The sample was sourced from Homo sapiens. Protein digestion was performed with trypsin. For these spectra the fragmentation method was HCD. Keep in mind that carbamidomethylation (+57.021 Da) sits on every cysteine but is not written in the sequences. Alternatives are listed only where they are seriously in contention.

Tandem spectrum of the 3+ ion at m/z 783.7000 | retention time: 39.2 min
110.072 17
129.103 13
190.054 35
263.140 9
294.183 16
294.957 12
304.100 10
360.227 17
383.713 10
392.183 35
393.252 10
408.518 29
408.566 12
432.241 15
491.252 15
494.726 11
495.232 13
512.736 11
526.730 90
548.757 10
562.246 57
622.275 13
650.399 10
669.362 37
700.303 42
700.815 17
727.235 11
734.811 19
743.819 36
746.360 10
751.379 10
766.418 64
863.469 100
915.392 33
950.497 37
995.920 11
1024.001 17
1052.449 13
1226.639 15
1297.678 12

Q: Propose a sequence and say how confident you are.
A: (ac)-M(ox)NPKQEEHAFESPPPPDVGGK (strong, 90%)

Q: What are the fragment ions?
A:
imm. H 110.072
y1-H2O 129.103
b1 190.054
b2 304.100
y4 360.227
y8 2+ 383.713
y9 2+ 432.241
b8 2+ 526.730
b9 2+ 562.246
y7 669.362
b11 2+ 700.303
b12-H2O 2+ 734.811
b12 2+ 743.819
y8 766.418
y9 863.469
b7 915.392
y10 950.497
b8 1052.449

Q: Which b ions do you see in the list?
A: b1, b2, b7, b8, b9, b11 and b12.

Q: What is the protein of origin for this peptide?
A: Protrudin (ZFYVE27, Q5T4F4), residues 234 to 254.

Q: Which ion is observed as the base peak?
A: m/z 863.469 is identified as y9, representing the last 9 residues (PPPPDVGGK), charge 1+.